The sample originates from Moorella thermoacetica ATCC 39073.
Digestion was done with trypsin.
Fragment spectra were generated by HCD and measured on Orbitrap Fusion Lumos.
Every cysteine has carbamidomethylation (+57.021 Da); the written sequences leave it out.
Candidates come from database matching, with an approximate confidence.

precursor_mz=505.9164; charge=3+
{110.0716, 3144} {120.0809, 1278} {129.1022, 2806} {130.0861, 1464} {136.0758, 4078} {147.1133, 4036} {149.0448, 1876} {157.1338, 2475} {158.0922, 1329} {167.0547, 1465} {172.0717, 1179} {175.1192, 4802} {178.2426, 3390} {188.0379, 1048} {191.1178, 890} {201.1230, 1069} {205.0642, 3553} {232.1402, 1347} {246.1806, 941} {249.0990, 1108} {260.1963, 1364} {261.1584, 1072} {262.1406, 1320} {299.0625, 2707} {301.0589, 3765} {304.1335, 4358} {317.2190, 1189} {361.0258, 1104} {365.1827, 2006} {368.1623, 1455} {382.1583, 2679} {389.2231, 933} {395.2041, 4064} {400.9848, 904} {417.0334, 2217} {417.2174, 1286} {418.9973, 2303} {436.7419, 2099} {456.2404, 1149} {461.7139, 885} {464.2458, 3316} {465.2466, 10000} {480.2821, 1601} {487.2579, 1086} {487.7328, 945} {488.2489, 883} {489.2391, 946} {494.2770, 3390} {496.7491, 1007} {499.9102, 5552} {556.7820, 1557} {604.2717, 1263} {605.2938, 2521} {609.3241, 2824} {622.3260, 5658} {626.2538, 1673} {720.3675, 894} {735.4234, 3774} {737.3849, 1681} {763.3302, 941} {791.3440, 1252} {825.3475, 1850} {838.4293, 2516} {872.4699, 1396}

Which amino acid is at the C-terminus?
Arginine (R)

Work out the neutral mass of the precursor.
The m/z less the proton mass (1.00728), all multiplied by 3, is 1514.727 Da.

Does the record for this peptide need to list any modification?
No, nothing to report.

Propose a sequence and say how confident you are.
QGSNQEHLQVYGR - firm

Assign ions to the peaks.
110.0716 imm. H, 136.0758 imm. Y, 158.0922 a2, 175.1192 y1, 232.1402 y2, 382.1583 b7-H2O^2, 395.2041 y3, 436.7419 y7^2, 494.2770 y4, 499.9102 precursor-H2O^3, 556.7820 y9-NH3^2, 605.2938 y5-NH3, 622.3260 y5, 626.2538 b6-H2O, 735.4234 y6, 872.4699 y7

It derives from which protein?
Formamidopyrimidine-DNA glycosylase (mutM, Q2RHE9), residues 232 to 244; it is shared, with other genes numbering 1.

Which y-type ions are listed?
y1, y2, y3, y4, y5, y6 and y7.

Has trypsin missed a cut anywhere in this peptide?
The peptide contains none.